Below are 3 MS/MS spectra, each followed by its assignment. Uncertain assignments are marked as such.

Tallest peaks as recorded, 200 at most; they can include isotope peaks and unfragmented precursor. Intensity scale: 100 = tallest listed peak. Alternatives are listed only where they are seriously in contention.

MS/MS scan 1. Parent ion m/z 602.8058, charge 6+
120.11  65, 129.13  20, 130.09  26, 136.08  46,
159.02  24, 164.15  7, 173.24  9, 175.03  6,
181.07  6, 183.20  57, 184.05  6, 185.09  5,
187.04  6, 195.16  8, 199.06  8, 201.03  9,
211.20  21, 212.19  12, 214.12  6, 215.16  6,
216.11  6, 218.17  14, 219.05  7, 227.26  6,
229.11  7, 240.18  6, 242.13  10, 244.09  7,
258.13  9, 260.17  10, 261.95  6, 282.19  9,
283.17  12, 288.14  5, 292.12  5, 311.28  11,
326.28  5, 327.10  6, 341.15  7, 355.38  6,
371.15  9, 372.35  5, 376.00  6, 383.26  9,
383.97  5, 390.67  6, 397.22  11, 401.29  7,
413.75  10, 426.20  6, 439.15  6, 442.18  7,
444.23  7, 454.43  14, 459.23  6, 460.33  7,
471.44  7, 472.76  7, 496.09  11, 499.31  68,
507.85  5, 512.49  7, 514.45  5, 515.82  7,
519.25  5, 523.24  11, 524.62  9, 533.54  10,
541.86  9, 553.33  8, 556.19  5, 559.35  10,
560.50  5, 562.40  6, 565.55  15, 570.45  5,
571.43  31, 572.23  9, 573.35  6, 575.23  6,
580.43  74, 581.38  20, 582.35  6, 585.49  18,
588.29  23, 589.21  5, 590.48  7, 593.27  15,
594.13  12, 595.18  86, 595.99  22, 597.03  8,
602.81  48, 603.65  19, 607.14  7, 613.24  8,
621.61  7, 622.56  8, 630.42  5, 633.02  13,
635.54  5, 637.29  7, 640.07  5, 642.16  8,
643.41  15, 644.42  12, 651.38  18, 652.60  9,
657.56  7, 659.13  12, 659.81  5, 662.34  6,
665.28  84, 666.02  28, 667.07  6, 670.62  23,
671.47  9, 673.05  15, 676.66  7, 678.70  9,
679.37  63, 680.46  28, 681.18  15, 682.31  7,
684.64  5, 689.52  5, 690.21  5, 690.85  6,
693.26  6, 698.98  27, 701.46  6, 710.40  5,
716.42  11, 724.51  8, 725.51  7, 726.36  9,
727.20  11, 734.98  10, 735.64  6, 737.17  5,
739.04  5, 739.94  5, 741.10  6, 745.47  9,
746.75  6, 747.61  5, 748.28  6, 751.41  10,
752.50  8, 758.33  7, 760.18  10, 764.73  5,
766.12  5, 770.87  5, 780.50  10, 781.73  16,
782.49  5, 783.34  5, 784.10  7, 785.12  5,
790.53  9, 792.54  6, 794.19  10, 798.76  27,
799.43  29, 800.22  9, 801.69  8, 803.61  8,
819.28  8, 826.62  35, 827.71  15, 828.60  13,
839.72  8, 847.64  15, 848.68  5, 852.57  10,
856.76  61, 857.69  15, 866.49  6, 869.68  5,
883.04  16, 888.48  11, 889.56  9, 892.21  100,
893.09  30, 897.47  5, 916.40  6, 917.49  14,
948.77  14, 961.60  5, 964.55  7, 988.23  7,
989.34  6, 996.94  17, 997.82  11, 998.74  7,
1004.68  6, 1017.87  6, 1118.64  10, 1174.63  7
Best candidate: RTPPAGVFYQGWSATPIAN(deam)GSLGHDIHHPRGDAK (65%)
Assigned peaks: 120.11 -> F immonium; 129.13 -> a1 or y1-H2O; 136.08 -> Y immonium; 159.02 -> W immonium; 218.17 -> y2; 258.13 -> b2; 355.38 -> b3; 523.24 -> b5; 559.35 -> b10 2+; 580.43 -> b6; 581.38 -> b6 isotope; 595.18 -> y17 3+; 643.41 -> y6; 665.28 -> y19 3+; 679.37 -> b7; 680.46 -> b7 isotope; 681.18 -> b12 2+; 760.18 -> b14 2+; 780.50 -> y7; 826.62 -> b8; 827.71 -> b8 isotope; 856.76 -> y16 2+; 892.21 -> y17 2+; 917.49 -> y8; 948.77 -> y18 2+; 1174.63 -> b11

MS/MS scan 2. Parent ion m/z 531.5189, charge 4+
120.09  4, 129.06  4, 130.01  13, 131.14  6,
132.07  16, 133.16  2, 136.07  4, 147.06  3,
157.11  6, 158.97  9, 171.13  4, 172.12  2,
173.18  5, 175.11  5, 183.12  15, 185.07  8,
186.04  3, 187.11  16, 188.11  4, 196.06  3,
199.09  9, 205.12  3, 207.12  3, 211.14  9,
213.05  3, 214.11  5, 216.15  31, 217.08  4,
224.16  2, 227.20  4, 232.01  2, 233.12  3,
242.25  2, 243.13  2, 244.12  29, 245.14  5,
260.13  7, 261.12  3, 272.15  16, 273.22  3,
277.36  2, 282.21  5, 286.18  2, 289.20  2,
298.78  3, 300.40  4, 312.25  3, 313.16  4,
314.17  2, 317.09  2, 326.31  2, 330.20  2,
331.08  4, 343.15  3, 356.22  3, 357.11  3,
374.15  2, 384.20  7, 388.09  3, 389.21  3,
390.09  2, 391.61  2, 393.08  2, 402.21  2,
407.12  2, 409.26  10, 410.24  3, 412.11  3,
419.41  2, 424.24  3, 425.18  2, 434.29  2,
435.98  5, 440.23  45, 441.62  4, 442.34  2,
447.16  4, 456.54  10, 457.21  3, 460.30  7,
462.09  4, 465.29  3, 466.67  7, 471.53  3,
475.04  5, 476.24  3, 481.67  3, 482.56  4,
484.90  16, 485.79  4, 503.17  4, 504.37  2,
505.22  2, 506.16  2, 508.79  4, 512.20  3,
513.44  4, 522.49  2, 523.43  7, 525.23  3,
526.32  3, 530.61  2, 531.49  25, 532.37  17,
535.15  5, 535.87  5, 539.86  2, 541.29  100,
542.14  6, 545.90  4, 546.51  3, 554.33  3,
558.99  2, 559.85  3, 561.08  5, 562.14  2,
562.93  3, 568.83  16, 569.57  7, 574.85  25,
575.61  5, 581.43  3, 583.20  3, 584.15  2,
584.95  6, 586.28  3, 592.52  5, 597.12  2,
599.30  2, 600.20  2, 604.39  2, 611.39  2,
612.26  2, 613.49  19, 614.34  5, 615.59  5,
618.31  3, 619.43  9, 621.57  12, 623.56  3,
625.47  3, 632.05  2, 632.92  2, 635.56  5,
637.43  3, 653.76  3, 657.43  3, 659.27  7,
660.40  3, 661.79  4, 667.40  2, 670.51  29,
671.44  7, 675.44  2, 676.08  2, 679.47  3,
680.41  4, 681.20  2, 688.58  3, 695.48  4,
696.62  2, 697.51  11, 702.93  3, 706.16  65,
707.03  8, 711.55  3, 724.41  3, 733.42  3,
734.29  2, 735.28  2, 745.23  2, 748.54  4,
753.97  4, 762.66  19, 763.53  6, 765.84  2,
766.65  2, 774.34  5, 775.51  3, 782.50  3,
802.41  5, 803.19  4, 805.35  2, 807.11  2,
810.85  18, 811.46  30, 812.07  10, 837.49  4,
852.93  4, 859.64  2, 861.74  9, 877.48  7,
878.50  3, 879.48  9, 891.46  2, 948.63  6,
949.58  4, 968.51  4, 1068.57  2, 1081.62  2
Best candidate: GWSATPIANGSLGHDIHHPR (99%)
Assigned peaks: 158.97 -> W immonium; 175.11 -> y1; 216.15 -> a2; 244.12 -> b2; 272.15 -> y2; 402.21 -> b4; 409.26 -> y3; 410.24 -> y3 isotope; 456.54 -> y7 2+; 484.90 -> y8 2+; 541.29 -> y15 3+ or y9 2+; 574.85 -> y16 3+; 613.49 -> y11 2+; 670.51 -> y12 2+; 706.16 -> y13 2+; 762.66 -> y14 2+; 810.85 -> y15 2+; 861.74 -> y16 2+; 968.51 -> y8; 1081.62 -> y9

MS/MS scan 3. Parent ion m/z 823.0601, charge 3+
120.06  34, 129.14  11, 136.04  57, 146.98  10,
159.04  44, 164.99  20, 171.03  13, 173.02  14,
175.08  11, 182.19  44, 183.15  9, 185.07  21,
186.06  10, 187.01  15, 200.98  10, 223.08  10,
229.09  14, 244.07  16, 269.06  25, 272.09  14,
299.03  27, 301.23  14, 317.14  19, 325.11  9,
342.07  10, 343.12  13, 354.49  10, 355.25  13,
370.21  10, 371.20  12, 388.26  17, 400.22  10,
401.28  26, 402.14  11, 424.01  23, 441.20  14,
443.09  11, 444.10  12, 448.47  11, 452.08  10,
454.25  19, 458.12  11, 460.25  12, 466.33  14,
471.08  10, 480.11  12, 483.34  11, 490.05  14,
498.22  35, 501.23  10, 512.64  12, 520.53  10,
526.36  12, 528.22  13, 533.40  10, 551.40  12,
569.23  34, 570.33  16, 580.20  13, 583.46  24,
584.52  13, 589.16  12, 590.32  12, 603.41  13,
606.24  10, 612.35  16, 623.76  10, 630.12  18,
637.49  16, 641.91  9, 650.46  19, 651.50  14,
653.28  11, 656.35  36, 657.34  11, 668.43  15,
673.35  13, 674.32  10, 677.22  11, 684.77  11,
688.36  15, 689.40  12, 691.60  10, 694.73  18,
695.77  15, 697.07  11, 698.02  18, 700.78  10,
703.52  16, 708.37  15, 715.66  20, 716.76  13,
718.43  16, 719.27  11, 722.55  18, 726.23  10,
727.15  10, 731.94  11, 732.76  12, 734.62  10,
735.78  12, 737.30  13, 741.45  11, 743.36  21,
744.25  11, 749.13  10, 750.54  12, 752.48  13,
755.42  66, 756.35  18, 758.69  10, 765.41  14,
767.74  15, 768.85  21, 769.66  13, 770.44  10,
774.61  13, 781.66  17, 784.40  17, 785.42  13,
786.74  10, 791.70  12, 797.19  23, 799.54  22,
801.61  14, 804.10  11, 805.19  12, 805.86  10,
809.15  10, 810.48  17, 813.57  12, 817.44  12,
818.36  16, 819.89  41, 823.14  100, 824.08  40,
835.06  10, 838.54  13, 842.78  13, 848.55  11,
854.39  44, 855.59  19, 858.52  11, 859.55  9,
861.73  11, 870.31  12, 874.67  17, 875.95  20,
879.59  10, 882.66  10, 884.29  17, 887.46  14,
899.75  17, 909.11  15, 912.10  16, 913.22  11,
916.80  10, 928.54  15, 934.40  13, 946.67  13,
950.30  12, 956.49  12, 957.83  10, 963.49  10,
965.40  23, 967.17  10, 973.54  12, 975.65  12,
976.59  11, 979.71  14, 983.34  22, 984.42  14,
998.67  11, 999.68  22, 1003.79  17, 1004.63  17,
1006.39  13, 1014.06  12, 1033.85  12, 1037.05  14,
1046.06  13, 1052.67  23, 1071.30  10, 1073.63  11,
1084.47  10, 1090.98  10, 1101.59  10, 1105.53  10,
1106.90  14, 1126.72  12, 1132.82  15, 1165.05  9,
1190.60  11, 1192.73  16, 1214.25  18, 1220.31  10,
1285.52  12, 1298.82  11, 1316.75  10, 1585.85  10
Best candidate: VDWPSAVVEGGSSGSGLLTVAGDGSY (99%)
Assigned peaks: 136.04 -> Y immonium; 159.04 -> W immonium; 182.19 -> y1; 269.06 -> y2; 401.28 -> b3; 441.20 -> y4; 498.22 -> y5 or b4; 569.23 -> y6; 570.33 -> y6 isotope; 656.35 -> b6; 657.34 -> b6 isotope; 668.43 -> y7; 708.37 -> b15 2+; 755.42 -> b7; 756.35 -> b7 isotope; 854.39 -> b8; 855.59 -> b8 isotope; 950.30 -> b20 2+; 983.34 -> b9; 984.42 -> b9 isotope; 1014.06 -> b22 2+; 1052.67 -> y11; 1585.85 -> b17

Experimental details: Digested with trypsin. The instrument in this experiment was Orbitrap Fusion; ions were fragmented by HCD. Fragment m/z values are accurate only to about 0.5.